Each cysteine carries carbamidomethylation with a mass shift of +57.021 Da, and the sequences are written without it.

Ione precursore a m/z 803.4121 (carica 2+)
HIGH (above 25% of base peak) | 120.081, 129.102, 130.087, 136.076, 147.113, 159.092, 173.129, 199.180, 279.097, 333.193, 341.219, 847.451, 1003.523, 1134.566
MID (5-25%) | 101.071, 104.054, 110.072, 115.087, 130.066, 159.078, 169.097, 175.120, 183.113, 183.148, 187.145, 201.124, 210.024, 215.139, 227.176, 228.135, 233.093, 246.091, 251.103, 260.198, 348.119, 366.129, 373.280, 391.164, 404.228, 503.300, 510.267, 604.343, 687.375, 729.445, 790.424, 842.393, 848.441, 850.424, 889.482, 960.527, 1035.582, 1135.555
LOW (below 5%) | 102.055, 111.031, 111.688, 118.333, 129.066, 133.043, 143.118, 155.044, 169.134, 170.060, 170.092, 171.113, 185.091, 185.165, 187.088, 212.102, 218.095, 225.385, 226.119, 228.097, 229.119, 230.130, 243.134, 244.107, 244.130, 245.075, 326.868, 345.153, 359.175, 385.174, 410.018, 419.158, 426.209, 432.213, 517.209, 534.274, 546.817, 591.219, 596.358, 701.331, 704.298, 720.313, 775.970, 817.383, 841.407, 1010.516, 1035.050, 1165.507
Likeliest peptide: LLNMMNCGGELLLK
Chance of being right: 0.99
Error: +0.5 ppm
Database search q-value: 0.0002
Protein's organism: Trypanosoma brucei
Measured neutral mass: 1604.810 Da
Identified fragments: 102.055 is immonium E, 104.054 is immonium M, 129.102 is y1-H2O, 130.087 is y1-NH3, 133.043 is immonium C(cam), 147.113 is y1, 199.180 is a2, 227.176 is b2, 260.198 is y2, 341.219 is b3, 359.175 is internal LNM, 373.280 is y3, 729.445 is y7, 889.482 is y8, 1003.523 is y9, 1134.566 is y10

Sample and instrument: Species: Trypanosoma brucei. The sample: material: cells; time: bloodstream form. The peptides result from digestion with trypsin. The mass spectrometer used for acquisition was Q Exactive. Fragments with a clear isotope pattern were recalculated as singly charged ions.